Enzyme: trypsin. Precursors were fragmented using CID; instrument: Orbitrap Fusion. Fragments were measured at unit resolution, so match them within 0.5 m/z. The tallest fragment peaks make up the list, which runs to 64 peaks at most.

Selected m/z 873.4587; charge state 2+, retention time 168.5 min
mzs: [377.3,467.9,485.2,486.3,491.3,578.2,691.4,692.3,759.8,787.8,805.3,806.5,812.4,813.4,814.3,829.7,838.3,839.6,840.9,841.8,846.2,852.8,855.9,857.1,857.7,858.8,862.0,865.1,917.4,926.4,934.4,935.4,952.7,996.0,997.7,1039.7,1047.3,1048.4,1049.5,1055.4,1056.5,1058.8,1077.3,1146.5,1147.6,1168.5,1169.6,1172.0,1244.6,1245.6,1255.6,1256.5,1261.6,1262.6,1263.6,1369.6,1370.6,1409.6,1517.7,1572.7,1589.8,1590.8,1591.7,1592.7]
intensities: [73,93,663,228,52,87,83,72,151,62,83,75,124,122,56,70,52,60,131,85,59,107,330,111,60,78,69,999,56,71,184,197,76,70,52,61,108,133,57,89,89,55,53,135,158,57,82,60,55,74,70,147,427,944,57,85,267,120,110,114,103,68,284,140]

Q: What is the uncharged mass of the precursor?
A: 1744.903 Da, which is the difference m/z − 1.00728 multiplied by 2.

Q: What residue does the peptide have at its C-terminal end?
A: Arginine [R].

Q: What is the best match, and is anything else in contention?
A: [TMT6plex]-FNSLNELVDFYR (99%)

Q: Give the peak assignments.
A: 377.3 b1 | 485.2 y3 | 486.3 y3 isotope | 491.3 b2 | 578.2 b3 | 691.4 b4 | 805.3 b5 | 812.4 y6 | 917.4 b6-NH3 | 934.4 b6 | 1055.4 y8 | 1146.5 b8 | 1168.5 y9 | 1244.6 b9-NH3 | 1255.6 y10 | 1261.6 b9 | 1369.6 y11

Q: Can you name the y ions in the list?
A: y3, y6, y8, y9, y10 and y11.

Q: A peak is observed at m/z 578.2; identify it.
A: The ion b3 gives the peak at m/z 578.2; it corresponds to the first 3 residues (FNS), charge 1+.

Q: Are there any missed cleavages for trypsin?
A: Zero.

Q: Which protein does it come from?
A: GRB2-related adapter protein (GRAP, Q13588), residues 125 to 136.